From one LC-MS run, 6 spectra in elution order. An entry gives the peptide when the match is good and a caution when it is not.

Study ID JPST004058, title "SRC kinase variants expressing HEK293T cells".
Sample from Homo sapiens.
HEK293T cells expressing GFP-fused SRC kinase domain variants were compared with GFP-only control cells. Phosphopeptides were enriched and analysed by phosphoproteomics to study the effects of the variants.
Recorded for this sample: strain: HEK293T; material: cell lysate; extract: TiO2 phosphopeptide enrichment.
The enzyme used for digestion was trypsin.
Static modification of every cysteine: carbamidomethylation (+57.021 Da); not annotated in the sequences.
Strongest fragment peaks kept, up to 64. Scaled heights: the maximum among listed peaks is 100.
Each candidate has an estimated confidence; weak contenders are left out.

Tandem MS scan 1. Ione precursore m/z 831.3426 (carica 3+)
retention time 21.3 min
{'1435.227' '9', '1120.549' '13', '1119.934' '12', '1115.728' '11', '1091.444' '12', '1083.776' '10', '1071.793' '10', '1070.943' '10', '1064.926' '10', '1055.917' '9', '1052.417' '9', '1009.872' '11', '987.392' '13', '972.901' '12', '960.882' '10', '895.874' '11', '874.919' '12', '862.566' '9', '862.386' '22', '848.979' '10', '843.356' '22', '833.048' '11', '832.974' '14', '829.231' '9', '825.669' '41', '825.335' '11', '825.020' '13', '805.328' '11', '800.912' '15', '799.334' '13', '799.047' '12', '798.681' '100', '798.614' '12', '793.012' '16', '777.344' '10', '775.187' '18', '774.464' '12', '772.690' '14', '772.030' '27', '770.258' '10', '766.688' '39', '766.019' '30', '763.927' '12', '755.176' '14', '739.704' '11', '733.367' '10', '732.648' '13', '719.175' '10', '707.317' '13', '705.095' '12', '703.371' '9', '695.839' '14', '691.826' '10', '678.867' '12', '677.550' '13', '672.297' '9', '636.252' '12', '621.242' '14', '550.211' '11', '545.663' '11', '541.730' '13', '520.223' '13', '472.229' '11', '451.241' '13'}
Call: RPQS[Phospho]PGAS[Phospho]PSQAERLPSDS[Phospho]ER (0.35); else RPQS[Phospho]PGAS[Phospho]PSQAERLPS[Phospho]DSER (0.25); else RPQS[Phospho]PGASPS[Phospho]QAERLPSDS[Phospho]ER (0.05)
Fragment matches, taking the likeliest candidate:
451.241 b4-H3PO4+
520.223 y8++
672.297 y6-H3PO4+
770.258 y6+
798.681 p-H3PO4+++
805.328 b14++
825.335 p-H2O+++
825.669 p-NH3+++
843.356 b8-H3PO4+
1055.917 y18++
1070.943 y19-H3PO4++
1119.934 y19++

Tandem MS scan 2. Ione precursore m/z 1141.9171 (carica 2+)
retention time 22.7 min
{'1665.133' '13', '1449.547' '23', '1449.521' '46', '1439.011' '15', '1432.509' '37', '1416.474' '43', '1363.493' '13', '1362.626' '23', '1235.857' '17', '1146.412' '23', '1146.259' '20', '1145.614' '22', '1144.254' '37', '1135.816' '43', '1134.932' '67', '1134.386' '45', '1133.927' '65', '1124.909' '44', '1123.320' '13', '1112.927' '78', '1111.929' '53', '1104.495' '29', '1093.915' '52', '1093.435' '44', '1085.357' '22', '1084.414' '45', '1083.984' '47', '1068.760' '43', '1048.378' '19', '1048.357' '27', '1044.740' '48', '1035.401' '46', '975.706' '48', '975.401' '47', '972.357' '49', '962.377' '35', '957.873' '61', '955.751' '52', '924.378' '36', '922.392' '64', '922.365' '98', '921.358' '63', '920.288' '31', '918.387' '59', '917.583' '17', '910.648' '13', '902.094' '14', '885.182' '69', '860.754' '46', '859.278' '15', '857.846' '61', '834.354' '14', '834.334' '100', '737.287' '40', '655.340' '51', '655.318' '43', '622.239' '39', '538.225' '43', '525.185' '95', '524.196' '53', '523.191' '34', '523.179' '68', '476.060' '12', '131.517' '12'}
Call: AGEPNS[Phospho]PDAEEANSPDVTAGCD (0.75)
Fragment matches:
523.179 y5+
538.225 b6-H3PO4+
622.239 y6+
737.287 y7+
834.334 y8+
921.358 y9+
1035.401 y10+
1048.357 b10+
1432.509 b14-NH3+
1449.521 b14+

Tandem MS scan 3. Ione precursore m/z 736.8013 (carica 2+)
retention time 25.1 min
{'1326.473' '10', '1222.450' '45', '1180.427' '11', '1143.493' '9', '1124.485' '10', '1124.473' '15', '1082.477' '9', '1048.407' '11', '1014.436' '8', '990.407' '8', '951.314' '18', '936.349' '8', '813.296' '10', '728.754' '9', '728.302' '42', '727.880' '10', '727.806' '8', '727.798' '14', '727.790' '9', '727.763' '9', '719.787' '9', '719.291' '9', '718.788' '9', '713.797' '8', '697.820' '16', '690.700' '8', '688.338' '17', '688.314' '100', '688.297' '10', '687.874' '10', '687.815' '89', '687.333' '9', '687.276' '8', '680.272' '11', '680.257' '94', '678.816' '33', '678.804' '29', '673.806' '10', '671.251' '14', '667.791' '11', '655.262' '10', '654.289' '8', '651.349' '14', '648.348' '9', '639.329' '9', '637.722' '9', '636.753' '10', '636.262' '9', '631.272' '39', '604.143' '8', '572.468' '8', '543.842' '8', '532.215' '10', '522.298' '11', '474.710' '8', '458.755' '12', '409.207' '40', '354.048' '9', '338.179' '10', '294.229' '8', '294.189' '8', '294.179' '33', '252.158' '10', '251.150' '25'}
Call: IHSSS[Phospho]DDEIDFK (0.50); else IHSS[Phospho]SDDEIDFK (0.45); else IHS[Phospho]SSDDEIDFK (0.05)
From protein: Serine/threonine-protein phosphatase 6 regulatory subunit 3 (PPP6R3, Q5H9R7)
Fragment matches, taking the likeliest candidate:
251.150 b2+
294.179 y2+
338.179 b3+
409.207 y3+
522.298 y4+
631.272 y11-H3PO4++
671.251 y11-H2O++
680.257 y11++
687.815 p-H3PO4++
688.314 p-H3PO4++ isotope
727.798 p-H2O++
951.314 b8+
1048.407 y8+
1124.473 y10-H3PO4+
1222.450 y10+
1326.473 b11+

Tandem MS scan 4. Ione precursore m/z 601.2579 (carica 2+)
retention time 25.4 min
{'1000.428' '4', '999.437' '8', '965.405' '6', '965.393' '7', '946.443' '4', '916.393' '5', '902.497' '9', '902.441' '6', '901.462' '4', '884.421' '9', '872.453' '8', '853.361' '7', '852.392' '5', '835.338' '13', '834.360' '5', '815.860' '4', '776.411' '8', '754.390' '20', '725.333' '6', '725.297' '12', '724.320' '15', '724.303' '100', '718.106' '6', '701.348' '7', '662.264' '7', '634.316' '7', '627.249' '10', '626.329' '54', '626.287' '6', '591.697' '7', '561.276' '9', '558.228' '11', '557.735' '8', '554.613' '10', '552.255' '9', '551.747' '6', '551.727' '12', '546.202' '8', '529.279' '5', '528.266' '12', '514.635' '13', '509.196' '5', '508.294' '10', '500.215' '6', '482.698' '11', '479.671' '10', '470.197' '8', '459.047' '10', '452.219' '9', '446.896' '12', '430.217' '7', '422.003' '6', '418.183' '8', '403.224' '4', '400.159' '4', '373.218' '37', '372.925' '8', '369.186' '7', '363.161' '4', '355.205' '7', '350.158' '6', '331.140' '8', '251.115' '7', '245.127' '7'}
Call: AMFQPSS[Phospho]PTR (0.75); else AMFQPS[Phospho]SPTR (0.20)
From protein: General transcription factor 3C polypeptide 2 (GTF3C2, Q8WUA4)
Fragment matches, taking the likeliest candidate:
350.158 b3+
355.205 y3-H2O+
373.218 y3+
500.215 y8++
529.279 y5-H3PO4+
558.228 b5-NH3+
626.329 y6-H3PO4+
627.249 y5+
724.303 y6+
754.390 y7-H3PO4+
834.360 y7-H2O+
835.338 y7-NH3+
901.462 y8-H3PO4+
999.437 y8+

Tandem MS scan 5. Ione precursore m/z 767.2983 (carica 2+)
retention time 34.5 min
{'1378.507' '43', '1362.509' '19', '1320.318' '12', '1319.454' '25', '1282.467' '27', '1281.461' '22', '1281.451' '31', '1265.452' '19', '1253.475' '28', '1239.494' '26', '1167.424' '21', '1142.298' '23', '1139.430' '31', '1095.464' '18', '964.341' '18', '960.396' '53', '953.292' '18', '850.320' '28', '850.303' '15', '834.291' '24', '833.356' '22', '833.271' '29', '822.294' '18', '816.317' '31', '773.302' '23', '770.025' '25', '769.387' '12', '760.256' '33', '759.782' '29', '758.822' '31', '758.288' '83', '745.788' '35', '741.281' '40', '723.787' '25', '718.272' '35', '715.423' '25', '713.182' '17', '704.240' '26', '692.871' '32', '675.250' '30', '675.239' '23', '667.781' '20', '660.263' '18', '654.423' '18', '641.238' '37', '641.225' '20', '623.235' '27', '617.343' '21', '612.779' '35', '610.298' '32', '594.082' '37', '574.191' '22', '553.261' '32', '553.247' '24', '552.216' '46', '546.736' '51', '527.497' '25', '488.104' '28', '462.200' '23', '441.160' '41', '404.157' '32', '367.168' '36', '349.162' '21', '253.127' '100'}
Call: SKDY[Phospho]EFMWNPH (0.95)
Molecular formula: C67H89N16O22PS
From protein: Creatine kinase B-type (CKB, P12277)
Order taken from the database: K2-Y4, E5-F6
Fragment matches:
253.127 y2+
349.162 y3-H2O+
367.168 y3+
488.104 int. DY[Phospho]E
553.247 y4+
574.191 b4+
641.238 b9++
723.787 y10++
758.288 p-H2O++
833.271 b6-NH3+
850.303 b6+
960.396 y7+
1139.430 a8+
1167.424 b8+
1281.461 b9+
1282.467 b9+ isotope
1378.507 b10+

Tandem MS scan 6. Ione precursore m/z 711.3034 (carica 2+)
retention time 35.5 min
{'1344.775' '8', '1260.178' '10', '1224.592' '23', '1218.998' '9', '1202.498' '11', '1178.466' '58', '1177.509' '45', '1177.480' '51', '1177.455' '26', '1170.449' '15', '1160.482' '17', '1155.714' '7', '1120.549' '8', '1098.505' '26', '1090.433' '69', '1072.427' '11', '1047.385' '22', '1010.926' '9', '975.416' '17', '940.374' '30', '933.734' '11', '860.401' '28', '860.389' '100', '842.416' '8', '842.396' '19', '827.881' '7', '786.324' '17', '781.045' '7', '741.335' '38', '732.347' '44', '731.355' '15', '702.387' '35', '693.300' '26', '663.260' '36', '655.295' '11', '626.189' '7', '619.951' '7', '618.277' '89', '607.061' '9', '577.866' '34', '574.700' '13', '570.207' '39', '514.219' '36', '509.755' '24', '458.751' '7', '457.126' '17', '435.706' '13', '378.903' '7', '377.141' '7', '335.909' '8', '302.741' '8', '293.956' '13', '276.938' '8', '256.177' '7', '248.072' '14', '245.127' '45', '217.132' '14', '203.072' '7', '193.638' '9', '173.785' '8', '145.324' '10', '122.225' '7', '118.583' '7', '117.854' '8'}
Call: MLSDDEIY[Phospho]SLR (0.99)
Molecular formula: C57H93N14O24PS
From protein: Kinetochore-associated protein 1 (KNTC1, P50748)
Order taken from the database: M1-L2, I7-Y8, S9-R11
Fragment matches:
245.127 b2+
731.355 y5+
786.324 b7-H2O+
842.396 y6-H2O+
860.389 y6+
975.416 y7+
1047.385 b8+
1072.427 y8-H2O+
1090.433 y8+
1177.480 y9+